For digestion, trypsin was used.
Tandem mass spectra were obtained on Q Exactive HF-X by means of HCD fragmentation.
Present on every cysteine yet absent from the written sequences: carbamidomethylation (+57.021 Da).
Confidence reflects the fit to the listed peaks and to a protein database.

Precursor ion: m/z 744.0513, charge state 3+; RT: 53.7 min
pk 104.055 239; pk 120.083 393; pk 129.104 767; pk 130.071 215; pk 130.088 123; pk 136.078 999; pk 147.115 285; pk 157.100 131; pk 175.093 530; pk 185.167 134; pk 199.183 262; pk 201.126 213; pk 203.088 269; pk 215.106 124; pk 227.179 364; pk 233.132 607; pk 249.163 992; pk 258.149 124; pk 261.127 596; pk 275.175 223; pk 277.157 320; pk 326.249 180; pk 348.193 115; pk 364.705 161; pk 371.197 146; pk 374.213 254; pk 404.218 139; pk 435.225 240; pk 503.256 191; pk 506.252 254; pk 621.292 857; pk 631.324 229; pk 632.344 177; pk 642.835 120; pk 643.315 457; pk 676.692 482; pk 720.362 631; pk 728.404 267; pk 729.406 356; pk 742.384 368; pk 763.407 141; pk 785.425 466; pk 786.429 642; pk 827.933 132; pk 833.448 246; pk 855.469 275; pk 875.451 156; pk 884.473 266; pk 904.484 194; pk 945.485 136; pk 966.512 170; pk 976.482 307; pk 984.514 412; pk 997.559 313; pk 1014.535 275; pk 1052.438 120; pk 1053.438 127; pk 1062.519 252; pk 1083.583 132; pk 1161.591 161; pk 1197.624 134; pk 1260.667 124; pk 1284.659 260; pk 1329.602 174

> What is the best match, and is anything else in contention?
MAPYLEQLSNVEIVHTEEK
Est. probability: 99%

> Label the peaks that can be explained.
mz,ion
104.06,M immonium
129.10,y1-H2O
130.07,y2-NH3(2+)
130.09,y1-NH3
136.08,Y immonium
147.12,y1
175.09,a2
203.09,b2
258.15,y2-H2O
371.20,LEQ internal
374.21,PYL internal
503.26,PYLE internal
506.25,y4
642.84,y11(2+)
643.32,y5
676.69,y17(3+)
742.38,y6
763.41,y13(2+)
827.93,y14(2+)
855.47,y7
884.47,y15(2+)
966.51,y8-H2O
984.51,y8
1014.54,y17(2+)
1083.58,y9
1197.62,y10
1284.66,y11
Likely co-fragmented peptide: GVSFELYKGETLAIVGESGSGK (3+, m/z 743.40): b2 157.10, y4 348.19, y5 435.23, y7 621.29, y8 720.36, y9 833.45, y10 904.48